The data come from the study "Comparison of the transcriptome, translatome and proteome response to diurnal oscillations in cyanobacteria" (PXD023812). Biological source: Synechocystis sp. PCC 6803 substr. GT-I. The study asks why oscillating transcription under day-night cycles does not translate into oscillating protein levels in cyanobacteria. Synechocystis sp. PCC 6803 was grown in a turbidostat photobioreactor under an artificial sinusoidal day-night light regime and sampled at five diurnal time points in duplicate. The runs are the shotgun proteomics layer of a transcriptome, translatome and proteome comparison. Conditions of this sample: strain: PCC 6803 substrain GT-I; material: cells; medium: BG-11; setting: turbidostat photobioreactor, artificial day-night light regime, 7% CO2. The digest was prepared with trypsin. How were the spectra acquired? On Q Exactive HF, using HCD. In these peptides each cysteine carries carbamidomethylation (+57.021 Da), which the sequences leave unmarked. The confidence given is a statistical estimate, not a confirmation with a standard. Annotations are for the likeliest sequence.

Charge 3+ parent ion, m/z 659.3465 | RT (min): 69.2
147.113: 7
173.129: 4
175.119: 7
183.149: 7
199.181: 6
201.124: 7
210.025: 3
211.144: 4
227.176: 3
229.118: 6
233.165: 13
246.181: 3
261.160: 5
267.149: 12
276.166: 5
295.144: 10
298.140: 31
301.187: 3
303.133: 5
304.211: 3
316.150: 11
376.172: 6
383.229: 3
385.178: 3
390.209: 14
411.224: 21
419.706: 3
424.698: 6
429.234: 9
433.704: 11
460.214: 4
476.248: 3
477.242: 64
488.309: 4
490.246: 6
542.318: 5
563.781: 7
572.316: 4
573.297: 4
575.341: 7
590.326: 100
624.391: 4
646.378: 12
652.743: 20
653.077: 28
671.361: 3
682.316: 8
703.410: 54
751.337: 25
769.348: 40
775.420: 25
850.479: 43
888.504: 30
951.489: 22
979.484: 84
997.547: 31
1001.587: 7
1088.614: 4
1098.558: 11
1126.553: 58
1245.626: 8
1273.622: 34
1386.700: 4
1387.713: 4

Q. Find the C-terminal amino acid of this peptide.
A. R (arginine).

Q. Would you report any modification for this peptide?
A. Yes, this peptide has cyclisation to pyroglutamate on the N-terminus.

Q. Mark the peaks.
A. 590.326 y5, 979.484 b9, 477.242 y4, 1126.553 b10, 703.410 y6, 850.479 y7, 769.348 b7, 1273.622 b11, 997.547 y8, 751.337 b7-H2O, 951.489 a9, 390.209 y3, 233.165 int(IF-CO), 267.149 int(FF-CO), 1098.558 a10, 433.704 b8(2+), 295.144 int(FF), 682.316 b6, 1245.626 a11, 183.149 int(PI-CO), 201.124 int(LS), 563.781 b10(2+), 175.119 y1, 376.172 b7-H2O(2+), 424.698 b8-H2O(2+), 490.246 b9(2+), 199.181 int(IL-CO), 261.160 int(IF), 276.166 y2, 573.297 y5-NH3, 1387.713 b12 13C, 460.214 y4-NH3, 1386.700 b12, 211.144 int(PI), 572.316 y5-H2O, 173.129 int(LS-CO), 227.176 int(IL), 385.178 b7(2+)

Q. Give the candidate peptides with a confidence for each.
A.
#1 (pyro)-QGLRDESPIFFILSNTR 99%

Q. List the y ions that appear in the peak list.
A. y1, y2, y3, y4, y5, y6, y7 and y8.

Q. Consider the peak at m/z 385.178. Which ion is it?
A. The ion b7(2+) accounts for m/z 385.178: the first 7 residues (QGLRDES), charge 2+.